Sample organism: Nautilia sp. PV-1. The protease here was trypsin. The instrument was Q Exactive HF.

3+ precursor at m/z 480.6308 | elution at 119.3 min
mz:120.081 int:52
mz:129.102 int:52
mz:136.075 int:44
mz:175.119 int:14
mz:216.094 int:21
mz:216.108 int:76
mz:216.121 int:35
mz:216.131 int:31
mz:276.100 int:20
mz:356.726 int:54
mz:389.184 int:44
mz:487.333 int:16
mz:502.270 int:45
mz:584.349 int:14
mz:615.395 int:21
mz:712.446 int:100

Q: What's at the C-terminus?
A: That is lysine (K).

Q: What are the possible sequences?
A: M(ox)QLIILPQALRK
Assignment confidence: very high, 99%
Alternative assignments: nothing close

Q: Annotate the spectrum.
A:
129.102,y1-H2O
276.100,b2
356.726,y6 2+
389.184,b3
487.333,y4
502.270,b4
615.395,y5
712.446,y6

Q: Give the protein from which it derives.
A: Putative glutamine transport system permease protein GlnP (NAMH_0583, B9L8P1, Nautilia profundicola), residues 231 to 242.

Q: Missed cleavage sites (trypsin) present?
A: n = 1; after R11.

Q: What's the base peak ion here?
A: m/z 712.446 is y6: the last 6 residues (PQALRK), charge 1+.

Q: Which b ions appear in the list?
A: b2, b3 and b4.